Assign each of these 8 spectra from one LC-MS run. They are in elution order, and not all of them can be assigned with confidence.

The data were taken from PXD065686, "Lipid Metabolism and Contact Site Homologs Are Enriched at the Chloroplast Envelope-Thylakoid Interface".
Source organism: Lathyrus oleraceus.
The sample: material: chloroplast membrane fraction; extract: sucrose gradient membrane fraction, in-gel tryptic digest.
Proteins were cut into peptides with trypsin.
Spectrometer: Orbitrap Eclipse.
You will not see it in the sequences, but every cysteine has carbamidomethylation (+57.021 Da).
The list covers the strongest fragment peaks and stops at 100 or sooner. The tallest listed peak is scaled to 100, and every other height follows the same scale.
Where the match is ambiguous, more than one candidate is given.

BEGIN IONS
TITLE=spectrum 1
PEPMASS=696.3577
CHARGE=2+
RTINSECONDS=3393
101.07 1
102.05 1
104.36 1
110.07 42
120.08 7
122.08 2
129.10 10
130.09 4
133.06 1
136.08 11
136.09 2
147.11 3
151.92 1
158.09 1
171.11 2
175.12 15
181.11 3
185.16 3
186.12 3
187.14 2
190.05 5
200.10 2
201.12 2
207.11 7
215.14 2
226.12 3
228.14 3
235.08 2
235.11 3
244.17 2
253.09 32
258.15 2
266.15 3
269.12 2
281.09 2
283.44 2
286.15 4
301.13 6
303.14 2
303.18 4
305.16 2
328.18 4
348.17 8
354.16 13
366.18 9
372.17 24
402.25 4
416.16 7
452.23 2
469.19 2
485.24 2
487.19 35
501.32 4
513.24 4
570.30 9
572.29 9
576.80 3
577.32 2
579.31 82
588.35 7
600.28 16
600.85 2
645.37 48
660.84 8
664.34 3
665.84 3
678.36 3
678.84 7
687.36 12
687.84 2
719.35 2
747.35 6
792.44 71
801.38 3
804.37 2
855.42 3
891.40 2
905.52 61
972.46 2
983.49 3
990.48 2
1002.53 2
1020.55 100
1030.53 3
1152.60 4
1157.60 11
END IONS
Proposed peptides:
1. AYHDLFGSVVQR, probability 0.99
What each peak is: 175.12 y1 +R; 303.18 y2 +Q; 402.25 y3 +V; 501.32 y4 +V; 588.35 y5 +S; 645.37 y6 +G; 792.44 y7 +F; 905.52 y8 +L; 1020.55 y9 +D; 1157.60 y10 +H; 579.31 y10 2+; 660.84 y11 2+ +Y; 235.11 b2 +AY; 372.17 b3 +H; 487.19 b4 +D; 600.28 b5 +L; 747.35 b6 +F; 804.37 b7 +G; 891.40 b8 +S; 990.48 b9 +V; 158.09 y1-NH3; 286.15 y2-NH3; 1002.53 y9-H2O; 570.30 y10-H2O 2+; 354.16 b3-H2O; 469.19 b4-H2O; 972.46 b9-H2O; 207.11 a2; 572.29 a5; 719.35 a6; 687.36 precursor-H2O 2+; 687.84 precursor-NH3 2+; 228.14 int VQ; 253.09 int HD; 301.13 int YH; 366.18 int HDL; 416.16 int YHD; 513.24 int HDLF; 101.07 imm Q; 110.07 imm H; 120.08 imm F; 136.08 imm Y

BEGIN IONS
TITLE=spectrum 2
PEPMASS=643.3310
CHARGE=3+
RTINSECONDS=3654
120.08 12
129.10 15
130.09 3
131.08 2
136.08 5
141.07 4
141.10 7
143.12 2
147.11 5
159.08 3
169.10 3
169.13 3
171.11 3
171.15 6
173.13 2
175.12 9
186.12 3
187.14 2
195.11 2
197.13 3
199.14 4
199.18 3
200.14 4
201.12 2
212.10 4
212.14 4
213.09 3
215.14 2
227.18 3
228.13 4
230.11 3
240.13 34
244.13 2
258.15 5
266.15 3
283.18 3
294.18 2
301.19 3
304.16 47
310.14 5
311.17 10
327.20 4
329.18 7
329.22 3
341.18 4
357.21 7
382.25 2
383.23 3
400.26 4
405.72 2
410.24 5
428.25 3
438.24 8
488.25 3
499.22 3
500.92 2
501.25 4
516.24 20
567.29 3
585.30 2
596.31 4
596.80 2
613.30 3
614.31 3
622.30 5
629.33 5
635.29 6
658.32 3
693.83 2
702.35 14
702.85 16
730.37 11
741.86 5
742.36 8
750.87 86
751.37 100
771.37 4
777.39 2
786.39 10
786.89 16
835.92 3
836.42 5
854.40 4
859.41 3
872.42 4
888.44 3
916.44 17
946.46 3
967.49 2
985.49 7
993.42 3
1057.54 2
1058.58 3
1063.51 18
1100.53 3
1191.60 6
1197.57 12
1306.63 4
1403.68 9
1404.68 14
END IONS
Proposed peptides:
1. GTVVAPPDKFGETLPDER, probability 0.99
What each peak is: 175.12 y1 +R; 304.16 y2 +E; 516.24 y4 +PD; 629.33 y5 +L; 730.37 y6 +T; 859.41 y7 +E; 916.44 y8 +G; 1063.51 y9 +F; 1191.60 y10 +K; 596.31 y10 2+; 1306.63 y11 +D; 1403.68 y12 +P; 702.35 y12 2+; 750.87 y13 2+ +P; 786.39 y14 2+ +A; 835.92 y15 2+ +V; 159.08 b2 +GT; 258.15 b3 +V; 357.21 b4 +V; 428.25 b5 +A; 499.22 y4-NH3; 693.83 y12-NH3 2+; 741.86 y13-H2O 2+; 742.36 y13-NH3 2+; 777.39 y14-H2O 2+; 141.07 b2-H2O; 240.13 b3-H2O; 410.24 b5-H2O; 131.08 a2; 329.22 a4; 400.26 a5; 141.10 int AP-CO; 143.12 int VA-CO; 169.10 int AP; 171.11 int VA; 171.15 int VV-CO; 173.13 int TV-CO; 187.14 int TL-CO; 195.11 int PP; 197.13 int TL-H2O; 199.14 int VV; 201.12 int TV; 213.09 int PD; 215.14 int TL; 244.13 int DK; 266.15 int APP; 310.14 int PPD; 341.18 int PDK; 438.24 int PPDK; 488.25 int PDKF; 585.30 int PPDKF; 120.08 imm F; 702.85 y12 2+ 13C; 751.37 y13 2+ 13C; 786.89 y14 2+ 13C; 836.42 y15 2+ 13C; 1404.68 y12 13C

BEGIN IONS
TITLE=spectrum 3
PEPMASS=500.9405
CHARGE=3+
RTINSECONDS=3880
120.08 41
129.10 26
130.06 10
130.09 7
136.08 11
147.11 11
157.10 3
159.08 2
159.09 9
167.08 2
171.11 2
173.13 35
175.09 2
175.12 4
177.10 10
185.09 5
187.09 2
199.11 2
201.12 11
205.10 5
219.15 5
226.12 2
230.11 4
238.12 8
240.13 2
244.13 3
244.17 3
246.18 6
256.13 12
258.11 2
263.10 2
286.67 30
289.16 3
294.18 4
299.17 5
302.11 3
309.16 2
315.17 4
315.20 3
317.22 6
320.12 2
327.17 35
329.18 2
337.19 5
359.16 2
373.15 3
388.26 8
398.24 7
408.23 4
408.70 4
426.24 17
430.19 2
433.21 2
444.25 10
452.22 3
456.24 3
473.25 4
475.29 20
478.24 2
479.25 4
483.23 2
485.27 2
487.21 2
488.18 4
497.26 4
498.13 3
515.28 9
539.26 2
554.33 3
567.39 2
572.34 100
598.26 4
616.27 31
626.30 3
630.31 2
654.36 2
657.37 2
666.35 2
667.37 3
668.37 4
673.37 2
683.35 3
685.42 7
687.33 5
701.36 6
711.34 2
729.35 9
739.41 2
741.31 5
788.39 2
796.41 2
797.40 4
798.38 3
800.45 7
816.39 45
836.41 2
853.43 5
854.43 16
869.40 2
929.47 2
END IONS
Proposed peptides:
1. SIKDAWDLPSAAVK, probability 0.99
What each peak is: 147.11 y1 +K; 246.18 y2 +V; 317.22 y3 +A; 388.26 y4 +A; 475.29 y5 +S; 572.34 y6 +P; 286.67 y6 2+; 685.42 y7 +L; 800.45 y8 +D; 201.12 b2 +SI; 444.25 b4 +KD; 515.28 b5 +A; 701.36 b6 +W; 816.39 b7 +D; 408.70 b7 2+; 929.47 b8 +L; 129.10 y1-H2O; 130.09 y1-NH3; 554.33 y6-H2O; 426.24 b4-H2O; 683.35 b6-H2O; 798.38 b7-H2O; 173.13 a2; 673.37 a6; 788.39 a7; 157.10 int PS-CO; 159.08 int SA; 167.08 int PS-H2O; 171.11 int AV; 185.09 int PS; 230.11 int SAA; 238.12 int PSA-H2O; 244.13 int KD; 256.13 int PSA; 302.11 int WD; 315.17 int KDA; 327.17 int PSAA; 329.18 int SAAV; 373.15 int DAW; 488.18 int DAWD; 159.09 imm W

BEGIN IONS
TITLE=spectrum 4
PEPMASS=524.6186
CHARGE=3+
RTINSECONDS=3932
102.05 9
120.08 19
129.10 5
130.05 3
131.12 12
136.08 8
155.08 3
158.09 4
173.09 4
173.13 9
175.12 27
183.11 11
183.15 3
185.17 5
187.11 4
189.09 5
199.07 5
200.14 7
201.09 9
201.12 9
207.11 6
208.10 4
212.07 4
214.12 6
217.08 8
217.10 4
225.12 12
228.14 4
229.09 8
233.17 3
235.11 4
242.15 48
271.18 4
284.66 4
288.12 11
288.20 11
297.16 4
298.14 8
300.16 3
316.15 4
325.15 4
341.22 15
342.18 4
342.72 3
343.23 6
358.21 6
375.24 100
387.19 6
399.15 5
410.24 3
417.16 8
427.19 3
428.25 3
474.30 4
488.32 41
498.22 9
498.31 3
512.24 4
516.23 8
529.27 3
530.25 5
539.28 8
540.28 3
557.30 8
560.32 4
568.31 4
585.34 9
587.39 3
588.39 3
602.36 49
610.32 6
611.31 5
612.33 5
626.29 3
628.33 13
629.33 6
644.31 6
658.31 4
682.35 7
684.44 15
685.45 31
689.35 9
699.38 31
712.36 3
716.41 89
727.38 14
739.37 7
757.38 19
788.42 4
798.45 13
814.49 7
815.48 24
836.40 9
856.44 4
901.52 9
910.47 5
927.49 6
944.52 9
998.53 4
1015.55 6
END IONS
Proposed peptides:
1. LQVSEAEVNNISIR, probability 0.99
What each peak is: 175.12 y1 +R; 288.20 y2 +I; 375.24 y3 +S; 488.32 y4 +I; 602.36 y5 +N; 716.41 y6 +N; 815.48 y7 +V; 944.52 y8 +E; 1015.55 y9 +A; 242.15 b2 +LQ; 341.22 b3 +V; 428.25 b4 +S; 557.30 b5 +E; 628.33 b6 +A; 757.38 b7 +E; 856.44 b8 +V; 158.09 y1-NH3; 271.18 y2-NH3; 358.21 y3-NH3; 585.34 y5-NH3; 699.38 y6-NH3; 798.45 y7-NH3; 927.49 y8-NH3; 998.53 y9-NH3; 225.12 b2-NH3; 410.24 b4-H2O; 539.28 b5-H2O; 610.32 b6-H2O; 739.37 b7-H2O; 173.09 int EA-CO; 173.13 int IS-CO; 183.11 int IS-H2O; 187.11 int VS; 189.09 int SE-CO; 199.07 int SE-H2O; 200.14 int QV-CO; 201.09 int EA; 201.12 int IS; 214.12 int VN; 217.08 int SE; 228.14 int QV; 229.09 int NN; 288.12 int SEA; 298.14 int VSE-H2O; 300.16 int AEV; 316.15 int VSE; 342.18 int NNI; 387.19 int VSEA; 417.16 int SEAE; 102.05 imm E

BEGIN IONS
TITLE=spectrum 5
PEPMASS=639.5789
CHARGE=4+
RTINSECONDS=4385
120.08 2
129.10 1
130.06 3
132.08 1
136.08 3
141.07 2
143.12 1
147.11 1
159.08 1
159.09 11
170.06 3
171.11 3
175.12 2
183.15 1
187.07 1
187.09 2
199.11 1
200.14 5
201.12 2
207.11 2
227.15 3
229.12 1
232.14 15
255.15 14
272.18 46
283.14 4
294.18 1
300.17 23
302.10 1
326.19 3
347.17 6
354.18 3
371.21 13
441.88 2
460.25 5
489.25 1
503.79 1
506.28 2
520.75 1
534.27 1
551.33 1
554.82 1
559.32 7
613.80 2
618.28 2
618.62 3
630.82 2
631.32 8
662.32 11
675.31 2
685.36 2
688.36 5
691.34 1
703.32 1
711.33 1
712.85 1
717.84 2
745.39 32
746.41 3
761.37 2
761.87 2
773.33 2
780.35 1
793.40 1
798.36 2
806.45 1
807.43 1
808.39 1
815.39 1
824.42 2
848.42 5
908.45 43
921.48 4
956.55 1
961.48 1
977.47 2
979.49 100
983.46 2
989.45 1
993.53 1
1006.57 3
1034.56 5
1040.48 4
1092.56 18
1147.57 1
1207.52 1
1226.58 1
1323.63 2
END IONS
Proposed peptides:
1. IDINPRDPIPTPSVGPLHEECAK, probability 0.90
What each peak is: 147.11 y1 +K; 773.33 y6; 983.46 y8 +PL; 1040.48 y9 +G; 520.75 y9 2+; 1226.58 y11 +SV; 613.80 y11 2+; 1323.63 y12 +P; 662.32 y12 2+; 441.88 y12 3+; 712.85 y13 2+ +T; 761.37 y14 2+ +P; 229.12 b2 +ID; 824.42 b7; 921.48 b8 +P; 1034.56 b9 +I; 129.10 y1-H2O; 201.12 a2; 1006.57 a9; 761.87 y14 2+ 13C

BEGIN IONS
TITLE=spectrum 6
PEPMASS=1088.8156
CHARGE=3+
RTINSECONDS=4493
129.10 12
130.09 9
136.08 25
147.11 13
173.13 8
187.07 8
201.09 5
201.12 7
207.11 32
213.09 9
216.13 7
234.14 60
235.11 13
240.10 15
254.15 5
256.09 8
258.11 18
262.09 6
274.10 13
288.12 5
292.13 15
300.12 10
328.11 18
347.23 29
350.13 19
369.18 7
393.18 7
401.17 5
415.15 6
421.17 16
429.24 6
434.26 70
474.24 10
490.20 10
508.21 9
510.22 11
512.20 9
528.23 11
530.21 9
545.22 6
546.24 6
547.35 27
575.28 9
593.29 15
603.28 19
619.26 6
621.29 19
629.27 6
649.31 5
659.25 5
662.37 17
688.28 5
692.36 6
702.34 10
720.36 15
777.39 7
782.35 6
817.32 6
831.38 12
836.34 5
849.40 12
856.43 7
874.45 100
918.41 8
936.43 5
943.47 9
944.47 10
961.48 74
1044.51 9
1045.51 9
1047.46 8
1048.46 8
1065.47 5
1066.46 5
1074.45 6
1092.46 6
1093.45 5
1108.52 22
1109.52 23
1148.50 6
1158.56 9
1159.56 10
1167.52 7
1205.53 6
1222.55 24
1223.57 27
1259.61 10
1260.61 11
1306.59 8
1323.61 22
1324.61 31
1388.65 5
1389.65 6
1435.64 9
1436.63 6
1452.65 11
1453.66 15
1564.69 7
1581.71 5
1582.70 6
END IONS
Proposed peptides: unidentified
Some peaks fit a peptide that may have been co-isolated: AYGESIVESETTESAEQETNM[Oxidation]SPDDLSLSK, 3+, precursor 1088.48. Ions: 147.11 y1; 234.14 y2; 235.11 b2; 292.13 b3; 347.23 y3; 421.17 b4; 434.26 y4; 508.21 b5; 547.35 y5; 621.29 b6; 662.37 y6; 720.36 b7; 777.39 y7; 849.40 b8; 874.45 y8; 936.43 b9; 961.48 y9; 1065.47 b10; 1108.52 y10; 1222.55 y11; 1323.61 y12; 1452.65 y13

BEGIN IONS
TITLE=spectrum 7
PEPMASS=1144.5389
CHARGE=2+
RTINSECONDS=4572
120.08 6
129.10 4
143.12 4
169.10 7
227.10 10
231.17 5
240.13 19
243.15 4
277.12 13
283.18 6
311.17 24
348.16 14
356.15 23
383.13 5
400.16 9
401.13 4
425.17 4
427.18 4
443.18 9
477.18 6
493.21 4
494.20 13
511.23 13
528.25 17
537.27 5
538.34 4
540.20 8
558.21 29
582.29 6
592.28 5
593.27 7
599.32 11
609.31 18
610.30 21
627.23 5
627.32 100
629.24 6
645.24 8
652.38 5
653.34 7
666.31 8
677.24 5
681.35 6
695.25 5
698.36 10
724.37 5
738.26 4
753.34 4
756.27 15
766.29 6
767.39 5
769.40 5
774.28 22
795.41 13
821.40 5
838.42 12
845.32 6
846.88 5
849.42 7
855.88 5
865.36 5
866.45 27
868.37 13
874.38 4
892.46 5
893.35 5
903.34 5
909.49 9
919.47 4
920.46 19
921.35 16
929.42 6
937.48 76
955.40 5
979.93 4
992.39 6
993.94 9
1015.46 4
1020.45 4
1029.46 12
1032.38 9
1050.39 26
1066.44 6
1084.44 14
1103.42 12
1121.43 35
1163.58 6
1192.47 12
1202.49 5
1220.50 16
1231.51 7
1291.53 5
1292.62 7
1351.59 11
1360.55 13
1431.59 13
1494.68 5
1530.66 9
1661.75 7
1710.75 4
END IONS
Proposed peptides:
1. GNNNKVPAAAPEESDSEFEAVI, probability 0.99
What each peak is: 231.17 y2 +VI; 1351.59 y12; 1661.75 y16; 400.16 b4; 528.25 b5 +K; 627.32 b6 +V; 724.37 b7 +P; 795.41 b8 +A; 866.45 b9 +A; 937.48 b10 +A; 1163.58 b12 +PE; 582.29 b12 2+; 1292.62 b13 +E; 1494.68 b15 +SD; 1710.75 b17 +SE; 855.88 b17 2+; 929.42 b18 2+ +F; 993.94 b19 2+ +E; 1029.46 b20 2+ +A; 383.13 b4-NH3; 511.23 b5-NH3; 609.31 b6-H2O; 610.30 b6-NH3; 849.42 b9-NH3; 919.47 b10-H2O; 920.46 b10-NH3; 846.88 b17-H2O 2+; 1020.45 b20-H2O 2+; 599.32 a6; 909.49 a10; 240.13 int PAA; 311.17 int PAAA; 348.16 int FEA; 356.15 int PEE; 427.18 int APEE; 443.18 int PEES; 537.27 int PAAAPE; 558.21 int PEESD; 645.24 int PEESDS; 120.08 imm F

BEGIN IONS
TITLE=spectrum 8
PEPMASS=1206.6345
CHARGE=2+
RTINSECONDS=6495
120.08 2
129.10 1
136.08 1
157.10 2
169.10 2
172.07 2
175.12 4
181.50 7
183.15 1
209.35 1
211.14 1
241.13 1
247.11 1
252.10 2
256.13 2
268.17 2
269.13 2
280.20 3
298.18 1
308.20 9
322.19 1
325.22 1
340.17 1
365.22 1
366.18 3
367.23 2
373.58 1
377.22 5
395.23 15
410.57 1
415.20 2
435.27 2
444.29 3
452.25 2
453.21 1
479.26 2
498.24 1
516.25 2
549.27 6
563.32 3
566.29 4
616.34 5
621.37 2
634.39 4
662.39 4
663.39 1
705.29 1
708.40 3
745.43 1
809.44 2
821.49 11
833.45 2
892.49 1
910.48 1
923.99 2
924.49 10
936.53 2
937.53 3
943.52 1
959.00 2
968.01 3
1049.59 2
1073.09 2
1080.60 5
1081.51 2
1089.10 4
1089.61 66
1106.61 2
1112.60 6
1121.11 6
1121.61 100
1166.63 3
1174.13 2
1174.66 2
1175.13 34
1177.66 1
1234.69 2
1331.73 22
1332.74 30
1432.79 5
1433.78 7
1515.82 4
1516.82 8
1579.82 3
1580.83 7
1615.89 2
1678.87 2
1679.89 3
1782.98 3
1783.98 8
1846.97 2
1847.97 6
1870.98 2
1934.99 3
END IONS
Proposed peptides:
1. GNPPISPAVM[Oxidation]TPGGAIDLSSVLFR, probability 0.99
What each peak is: 175.12 y1 +R; 322.19 y2 +F; 435.27 y3 +L; 621.37 y5 +SV; 708.40 y6 +S; 821.49 y7 +L; 936.53 y8 +D; 1049.59 y9 +I; 1177.66 y11 +GA; 1234.69 y12 +G; 1331.73 y13 +P; 1432.79 y14 +T; 1579.82 y15 +M[Oxidation]; 1678.87 y16 +V; 1846.97 y18 +PA; 923.99 y18 2+; 1121.11 y22 2+; 172.07 b2 +GN; 269.13 b3 +P; 366.18 b4 +P; 479.26 b5 +I; 566.29 b6 +S; 833.45 b9 +PAV; 1081.51 b11 +M[Oxidation]T; 1515.82 y15-CH4SO; 1782.98 y18-CH4SO; 959.00 y19-NH3 2+; 1089.10 y22-CH4SO 2+; 1112.60 y22-NH3 2+; 252.10 b3-NH3; 549.27 b6-NH3; 241.13 a3; 256.13 int SPA; 268.17 int PAV; 298.18 int PIS; 308.20 int PPI; 395.23 int PPIS; 415.20 int PAVM[Oxidation]; 516.25 int PAVM[Oxidation]T; 563.32 int PPISPA; 120.08 imm F; 1332.74 y13 13C; 1433.78 y14 13C; 1516.82 y15-CH4SO 13C; 1679.89 y16 13C